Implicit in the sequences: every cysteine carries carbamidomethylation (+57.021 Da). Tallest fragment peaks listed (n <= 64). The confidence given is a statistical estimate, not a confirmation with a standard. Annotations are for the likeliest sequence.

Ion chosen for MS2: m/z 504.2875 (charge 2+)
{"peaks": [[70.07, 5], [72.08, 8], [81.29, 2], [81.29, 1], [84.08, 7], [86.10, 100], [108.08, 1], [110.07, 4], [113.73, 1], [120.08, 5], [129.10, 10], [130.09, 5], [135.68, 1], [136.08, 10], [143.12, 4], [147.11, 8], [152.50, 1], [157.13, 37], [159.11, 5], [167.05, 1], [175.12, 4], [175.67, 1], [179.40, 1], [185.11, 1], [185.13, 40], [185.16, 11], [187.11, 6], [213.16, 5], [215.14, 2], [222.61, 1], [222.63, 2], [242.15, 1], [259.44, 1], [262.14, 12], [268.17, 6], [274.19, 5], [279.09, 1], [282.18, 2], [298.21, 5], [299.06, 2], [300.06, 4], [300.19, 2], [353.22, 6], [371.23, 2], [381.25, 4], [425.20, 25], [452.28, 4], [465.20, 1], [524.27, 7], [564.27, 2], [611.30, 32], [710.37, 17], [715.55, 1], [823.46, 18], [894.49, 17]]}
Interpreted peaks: 175.12 [y1 +R]; 710.37 [y5]; 823.46 [y6 +I]; 894.49 [y7 +A]; 185.13 [b2 +LA]; 298.21 [b3 +I]; 157.13 [a2]; 84.08 [Imm-K-17]; 86.10 [Imm-L/I]; 120.08 [Imm-F]
Call: LAIFMEKR, probability 0.60
Precursor neutral mass: 1006.560 Da

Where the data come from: The sample was sourced from Verticillium dahliae JR2. Conditions of this sample: strain: JR2; material: mycelium; medium: potato dextrose medium; time: 72 h growth; extract: GFP-Trap affinity pull-down. Protease for the digest: trypsin. Instrument used: Q Exactive HF. Fragment peaks have been charge-reduced to 1+ wherever their charge could be determined.